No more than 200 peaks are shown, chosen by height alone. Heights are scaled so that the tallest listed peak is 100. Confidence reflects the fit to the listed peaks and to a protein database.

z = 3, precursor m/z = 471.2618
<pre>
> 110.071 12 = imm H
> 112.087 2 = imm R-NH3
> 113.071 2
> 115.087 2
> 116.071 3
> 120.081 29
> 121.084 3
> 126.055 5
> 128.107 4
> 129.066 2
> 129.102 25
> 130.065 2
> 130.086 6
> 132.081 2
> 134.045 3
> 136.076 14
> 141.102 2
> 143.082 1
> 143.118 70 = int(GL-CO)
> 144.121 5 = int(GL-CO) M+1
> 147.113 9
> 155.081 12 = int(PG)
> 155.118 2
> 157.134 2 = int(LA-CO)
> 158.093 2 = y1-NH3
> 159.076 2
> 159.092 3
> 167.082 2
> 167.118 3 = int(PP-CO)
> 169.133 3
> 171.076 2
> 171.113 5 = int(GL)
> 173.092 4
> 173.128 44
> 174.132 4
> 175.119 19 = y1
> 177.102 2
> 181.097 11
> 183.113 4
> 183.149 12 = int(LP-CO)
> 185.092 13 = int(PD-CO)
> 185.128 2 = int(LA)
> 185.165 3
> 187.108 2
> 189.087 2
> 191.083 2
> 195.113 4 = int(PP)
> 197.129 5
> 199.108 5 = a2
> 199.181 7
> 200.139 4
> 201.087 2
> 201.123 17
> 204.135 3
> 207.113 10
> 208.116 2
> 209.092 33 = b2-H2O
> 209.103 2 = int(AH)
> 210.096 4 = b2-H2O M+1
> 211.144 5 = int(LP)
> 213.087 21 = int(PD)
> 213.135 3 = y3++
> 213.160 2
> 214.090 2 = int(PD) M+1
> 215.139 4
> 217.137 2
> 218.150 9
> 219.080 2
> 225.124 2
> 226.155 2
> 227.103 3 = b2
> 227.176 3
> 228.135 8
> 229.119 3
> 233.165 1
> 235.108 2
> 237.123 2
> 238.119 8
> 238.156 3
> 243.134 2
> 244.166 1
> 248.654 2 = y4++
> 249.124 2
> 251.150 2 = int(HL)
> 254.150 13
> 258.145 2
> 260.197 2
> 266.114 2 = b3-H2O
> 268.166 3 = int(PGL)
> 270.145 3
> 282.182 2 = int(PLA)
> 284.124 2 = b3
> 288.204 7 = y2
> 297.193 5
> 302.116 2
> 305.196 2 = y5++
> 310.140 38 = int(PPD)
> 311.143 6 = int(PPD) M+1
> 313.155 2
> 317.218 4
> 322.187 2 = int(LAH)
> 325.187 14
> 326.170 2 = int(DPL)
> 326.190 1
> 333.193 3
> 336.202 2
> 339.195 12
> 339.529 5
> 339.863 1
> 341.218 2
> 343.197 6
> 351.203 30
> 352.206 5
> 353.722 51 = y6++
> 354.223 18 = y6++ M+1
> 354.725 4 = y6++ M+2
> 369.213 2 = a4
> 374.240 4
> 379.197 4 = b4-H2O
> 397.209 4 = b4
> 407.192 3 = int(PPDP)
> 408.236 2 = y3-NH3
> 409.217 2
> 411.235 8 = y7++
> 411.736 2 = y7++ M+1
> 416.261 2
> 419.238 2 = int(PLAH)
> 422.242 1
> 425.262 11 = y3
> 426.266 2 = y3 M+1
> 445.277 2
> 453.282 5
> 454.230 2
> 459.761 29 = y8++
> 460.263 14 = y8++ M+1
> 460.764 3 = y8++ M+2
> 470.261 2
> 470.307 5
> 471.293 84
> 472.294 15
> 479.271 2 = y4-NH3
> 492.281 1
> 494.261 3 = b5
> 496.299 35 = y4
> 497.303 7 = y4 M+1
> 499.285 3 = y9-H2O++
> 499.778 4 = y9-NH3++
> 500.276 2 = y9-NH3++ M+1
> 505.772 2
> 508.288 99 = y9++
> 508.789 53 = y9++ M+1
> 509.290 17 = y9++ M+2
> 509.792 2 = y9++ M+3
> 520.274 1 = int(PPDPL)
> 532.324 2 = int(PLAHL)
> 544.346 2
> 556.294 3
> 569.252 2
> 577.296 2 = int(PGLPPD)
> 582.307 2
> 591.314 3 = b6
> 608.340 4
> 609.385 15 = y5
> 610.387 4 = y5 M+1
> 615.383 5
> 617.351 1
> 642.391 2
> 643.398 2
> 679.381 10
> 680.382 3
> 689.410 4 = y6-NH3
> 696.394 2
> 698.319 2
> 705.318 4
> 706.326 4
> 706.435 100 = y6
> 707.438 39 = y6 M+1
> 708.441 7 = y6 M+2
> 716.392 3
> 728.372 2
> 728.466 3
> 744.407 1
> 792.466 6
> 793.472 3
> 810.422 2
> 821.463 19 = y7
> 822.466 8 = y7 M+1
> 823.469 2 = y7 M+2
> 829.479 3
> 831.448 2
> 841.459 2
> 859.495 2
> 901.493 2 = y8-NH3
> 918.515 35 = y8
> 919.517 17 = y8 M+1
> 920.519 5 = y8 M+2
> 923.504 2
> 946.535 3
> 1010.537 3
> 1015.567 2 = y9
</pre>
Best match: EPGLPPDPLAHLR
How sure: 99%
Other possibilities: none found
PTMs: none; Calculated mass: 1410.7619 Da; Matched intensity: 60%; Neutral mass: 1410.764 Da
Probable second peptide in the scan: SLVTSMLAVSM(ox)KK [z=3] - y1 147.11, b2 201.12, y3 422.24, y5 608.34, y6 679.38, y7 792.47, y8 923.50, y9 1010.54

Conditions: The enzyme used for digestion was trypsin. Instrument = Orbitrap Exploris 480; fragmentation = HCD.